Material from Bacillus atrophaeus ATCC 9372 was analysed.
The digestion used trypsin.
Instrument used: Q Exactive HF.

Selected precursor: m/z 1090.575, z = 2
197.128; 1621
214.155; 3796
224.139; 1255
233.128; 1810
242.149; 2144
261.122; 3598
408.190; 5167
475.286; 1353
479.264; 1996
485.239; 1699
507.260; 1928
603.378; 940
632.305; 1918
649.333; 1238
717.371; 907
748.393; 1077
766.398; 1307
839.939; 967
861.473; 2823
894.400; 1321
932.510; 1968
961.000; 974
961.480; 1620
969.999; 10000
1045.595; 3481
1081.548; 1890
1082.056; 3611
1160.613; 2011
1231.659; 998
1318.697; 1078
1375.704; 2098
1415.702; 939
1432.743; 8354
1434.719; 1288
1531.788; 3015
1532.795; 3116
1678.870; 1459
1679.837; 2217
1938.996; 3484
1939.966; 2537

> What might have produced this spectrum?
QIPYFVGGSADLAGSNKTNIK (99%)

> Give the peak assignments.
* 475.29 = y4
* 603.38 = y5
* 861.47 = y8
* 932.51 = y9
* 1045.60 = y10
* 1160.61 = y11
* 1231.66 = y12
* 1318.70 = y13
* 1375.70 = y14
* 1432.74 = y15
* 1531.79 = y16
* 766.40 = y16 2+
* 1678.87 = y17
* 839.94 = y17 2+
* 1939.00 = y19
* 970.00 = y19 2+
* 242.15 = b2
* 649.33 = b5
* 748.39 = b6
* 1415.70 = y15-NH3
* 961.00 = y19-H2O 2+
* 961.48 = y19-NH3 2+
* 224.14 = b2-H2O
* 485.24 = b4-NH3
* 632.31 = b5-NH3
* 214.16 = a2
* 1081.55 = precursor-H2O 2+
* 1082.06 = precursor-NH3 2+
* 233.13 = int PY-CO
* 261.12 = int PY
* 408.19 = int PYF
* 507.26 = int PYFV
* 1532.80 = y16 isotope

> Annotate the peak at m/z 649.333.
At m/z 649.333 the ion is b5, which denotes the first 5 residues (QIPYF), charge 1+.